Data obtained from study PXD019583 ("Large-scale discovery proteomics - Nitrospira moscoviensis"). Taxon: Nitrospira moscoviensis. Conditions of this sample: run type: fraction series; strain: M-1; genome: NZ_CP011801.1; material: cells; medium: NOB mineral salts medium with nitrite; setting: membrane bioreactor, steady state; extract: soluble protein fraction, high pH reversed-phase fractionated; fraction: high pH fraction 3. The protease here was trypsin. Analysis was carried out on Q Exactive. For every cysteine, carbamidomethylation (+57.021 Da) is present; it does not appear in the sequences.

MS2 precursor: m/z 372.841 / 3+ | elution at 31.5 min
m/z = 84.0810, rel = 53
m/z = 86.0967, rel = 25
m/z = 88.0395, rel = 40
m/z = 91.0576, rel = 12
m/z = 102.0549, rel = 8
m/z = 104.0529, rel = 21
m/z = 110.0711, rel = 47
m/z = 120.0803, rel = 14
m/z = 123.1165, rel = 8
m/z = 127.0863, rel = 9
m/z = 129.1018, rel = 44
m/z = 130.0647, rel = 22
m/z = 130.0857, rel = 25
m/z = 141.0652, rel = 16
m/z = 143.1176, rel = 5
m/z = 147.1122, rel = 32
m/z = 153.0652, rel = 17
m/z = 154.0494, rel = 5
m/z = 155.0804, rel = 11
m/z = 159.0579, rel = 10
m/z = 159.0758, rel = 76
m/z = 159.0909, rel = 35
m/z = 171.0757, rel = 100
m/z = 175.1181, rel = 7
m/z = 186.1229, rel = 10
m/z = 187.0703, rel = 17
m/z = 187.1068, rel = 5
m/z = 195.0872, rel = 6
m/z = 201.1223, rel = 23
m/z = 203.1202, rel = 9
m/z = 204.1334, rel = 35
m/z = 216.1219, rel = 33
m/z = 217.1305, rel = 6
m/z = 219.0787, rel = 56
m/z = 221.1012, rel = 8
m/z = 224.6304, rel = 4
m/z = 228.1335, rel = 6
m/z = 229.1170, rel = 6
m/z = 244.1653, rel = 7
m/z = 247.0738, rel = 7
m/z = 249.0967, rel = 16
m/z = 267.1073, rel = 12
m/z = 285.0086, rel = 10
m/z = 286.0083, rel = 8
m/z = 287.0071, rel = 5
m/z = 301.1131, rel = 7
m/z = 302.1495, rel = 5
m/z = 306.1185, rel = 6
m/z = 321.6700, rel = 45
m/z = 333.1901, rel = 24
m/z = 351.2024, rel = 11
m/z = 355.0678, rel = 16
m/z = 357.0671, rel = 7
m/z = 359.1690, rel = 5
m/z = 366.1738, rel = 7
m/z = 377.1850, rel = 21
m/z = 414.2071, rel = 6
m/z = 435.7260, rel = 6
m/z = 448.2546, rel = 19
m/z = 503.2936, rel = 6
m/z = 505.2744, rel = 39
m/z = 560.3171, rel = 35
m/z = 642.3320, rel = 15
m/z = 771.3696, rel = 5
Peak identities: 84.08 immonium K-NH3, 88.04 a(1), 102.05 immonium E, 104.05 immonium M, 110.07 immonium H, 120.08 immonium F, 129.10 y(1)-H2O, 130.09 y(1)-NH3, 147.11 y(1), 186.12 y(2)-H2O, 187.11 y(2)-NH3, 204.13 y(2), 219.08 a(2), 224.63 y(4)++, 247.07 b(2), 302.15 int. GPF, 321.67 y(6)++, 333.19 y(3)-H2O, 351.20 y(3), 359.17 int. GPFG, 366.17 int. VEH, 377.19 y(7)-H2O++, 435.73 y(8)++, 448.25 y(4), 505.27 y(5), 642.33 y(6), 771.37 y(7)
Rank 1: DMVEHGPFGK (0.99)
Mods: none
Molecular formula: C49H73N13O15S
Bonds covered: 8 of 9
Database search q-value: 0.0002
Organism: Nitrospira moscoviensis
Precursor neutral mass: 1115.501 Da
Order taken from the database: D1-M2